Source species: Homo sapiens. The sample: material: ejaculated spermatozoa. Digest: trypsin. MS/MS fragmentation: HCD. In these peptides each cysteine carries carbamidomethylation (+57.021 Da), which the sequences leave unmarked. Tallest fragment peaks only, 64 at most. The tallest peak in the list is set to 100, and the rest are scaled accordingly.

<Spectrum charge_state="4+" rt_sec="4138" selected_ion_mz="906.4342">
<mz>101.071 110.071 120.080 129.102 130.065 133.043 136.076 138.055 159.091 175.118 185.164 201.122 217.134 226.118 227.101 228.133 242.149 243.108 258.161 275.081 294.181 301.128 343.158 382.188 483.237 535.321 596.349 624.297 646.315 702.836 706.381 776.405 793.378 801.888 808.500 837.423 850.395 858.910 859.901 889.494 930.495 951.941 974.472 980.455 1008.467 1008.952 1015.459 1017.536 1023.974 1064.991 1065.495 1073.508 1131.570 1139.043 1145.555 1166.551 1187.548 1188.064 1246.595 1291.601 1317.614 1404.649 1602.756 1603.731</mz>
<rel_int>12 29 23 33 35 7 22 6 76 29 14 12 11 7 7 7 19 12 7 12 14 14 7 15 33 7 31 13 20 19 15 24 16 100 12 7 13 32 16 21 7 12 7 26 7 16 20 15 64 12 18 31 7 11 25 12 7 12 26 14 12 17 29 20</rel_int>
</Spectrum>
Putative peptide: MLHTPPVLQNCWVSGWNPTSATGNHMTMSVLR, 99%
Mods: only the fixed ones
Formula: C157H244N46O45S4
Calculated mass: 3621.7102 Da
Intensity explained: 73%
Bond coverage: 21 of 31
Protein's organism: Homo sapiens
Order not shown by the fragments: M1-H3, P5-V7, P18-T19, G23-N24, T27-L31
Labelled peaks: [(175.12, "y1+"), (706.38, "y6+"), (837.42, "y7+"), (974.47, "y8+"), (1145.56, "y10+"), (1246.60, "y11+"), (1317.61, "y12+"), (1404.65, "y13+"), (702.84, "y13++"), (1602.76, "y15+"), (801.89, "y15++"), (858.91, "y16++"), (951.94, "y17++"), (980.46, "y18++"), (1023.97, "y19++"), (1073.51, "y20++"), (1166.55, "y21++"), (382.19, "b3+"), (483.24, "b4+"), (776.41, "b7+"), (889.49, "b8+"), (1017.54, "b9+"), (1131.57, "b10+"), (1291.60, "b11+"), (646.32, "b11++"), (793.38, "y15-NH3++"), (850.40, "y16-NH3++"), (1015.46, "y19-NH3++"), (1064.99, "y20-NH3++"), (217.13, "a2+"), (242.15, "internal-LQ"), (243.11, "internal-QN"), (275.08, "internal-NC"), (294.18, "internal-PPV"), (301.13, "internal-WN"), (535.32, "internal-PPVLQ"), (101.07, "imm. Q"), (110.07, "imm. H"), (133.04, "imm. C(cam)"), (159.09, "imm. W"), (1065.50, "y20-NH3++ 13C")]